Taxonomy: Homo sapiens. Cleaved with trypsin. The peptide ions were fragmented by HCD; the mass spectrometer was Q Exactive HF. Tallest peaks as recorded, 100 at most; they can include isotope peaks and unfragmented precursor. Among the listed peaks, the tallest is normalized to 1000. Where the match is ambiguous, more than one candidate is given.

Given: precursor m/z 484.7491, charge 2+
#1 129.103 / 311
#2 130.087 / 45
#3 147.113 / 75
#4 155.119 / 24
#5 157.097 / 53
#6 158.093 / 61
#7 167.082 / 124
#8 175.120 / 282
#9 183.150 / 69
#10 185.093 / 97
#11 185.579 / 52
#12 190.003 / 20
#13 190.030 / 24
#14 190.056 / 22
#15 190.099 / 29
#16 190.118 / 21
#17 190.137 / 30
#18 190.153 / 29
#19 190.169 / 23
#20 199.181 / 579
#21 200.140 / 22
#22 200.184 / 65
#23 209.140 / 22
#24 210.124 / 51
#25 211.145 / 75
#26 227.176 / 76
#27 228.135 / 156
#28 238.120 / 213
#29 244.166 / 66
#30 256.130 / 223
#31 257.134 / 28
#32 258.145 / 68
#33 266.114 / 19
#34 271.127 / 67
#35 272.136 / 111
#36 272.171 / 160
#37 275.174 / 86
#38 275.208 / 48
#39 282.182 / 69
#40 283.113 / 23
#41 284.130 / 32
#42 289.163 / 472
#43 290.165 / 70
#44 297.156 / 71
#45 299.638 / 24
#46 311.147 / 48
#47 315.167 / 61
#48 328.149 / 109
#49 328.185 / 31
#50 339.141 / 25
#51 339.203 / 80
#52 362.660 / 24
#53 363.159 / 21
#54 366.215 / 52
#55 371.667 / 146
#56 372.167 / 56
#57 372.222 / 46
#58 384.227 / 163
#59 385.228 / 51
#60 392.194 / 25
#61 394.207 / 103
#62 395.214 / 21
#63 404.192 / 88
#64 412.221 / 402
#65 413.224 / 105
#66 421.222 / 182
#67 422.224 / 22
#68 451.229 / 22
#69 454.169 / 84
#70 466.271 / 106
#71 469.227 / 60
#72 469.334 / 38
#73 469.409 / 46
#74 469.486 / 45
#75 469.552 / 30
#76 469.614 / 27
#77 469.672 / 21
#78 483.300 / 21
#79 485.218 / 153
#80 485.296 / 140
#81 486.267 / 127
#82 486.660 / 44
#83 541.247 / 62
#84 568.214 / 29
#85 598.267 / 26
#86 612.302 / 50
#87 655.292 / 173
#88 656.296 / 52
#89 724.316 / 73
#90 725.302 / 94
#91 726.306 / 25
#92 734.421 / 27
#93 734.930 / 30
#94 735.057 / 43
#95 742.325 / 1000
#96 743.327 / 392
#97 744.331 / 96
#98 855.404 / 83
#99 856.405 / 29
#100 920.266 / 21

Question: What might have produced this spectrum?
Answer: LISGGHDNR
Reliability: 99%

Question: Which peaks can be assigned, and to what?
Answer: 158.093 = y1-17, 175.120 = y1, 199.181 = a2, 200.184 = a2 13C, 227.176 = b2, 258.145 = int. ISG, 271.127 = y4(2+), 272.136 = y2-17, 289.163 = y2, 290.165 = y2 13C, 299.638 = y5(2+), 315.167 = int. ISGG, 328.149 = y6(2+), 339.141 = int. SGGH, 362.660 = y7-18(2+), 363.159 = y7-18(2+) 13C, 371.667 = y7(2+), 372.167 = y7(2+) 13C, 404.192 = y3, 541.247 = y4, 598.267 = y5, 655.292 = y6, 656.296 = y6 13C, 724.316 = y7-18, 725.302 = y7-17, 726.306 = y7-17 13C, 742.325 = y7, 743.327 = y7 13C, 744.331 = y7 13C2, 855.404 = y8, 856.405 = y8 13C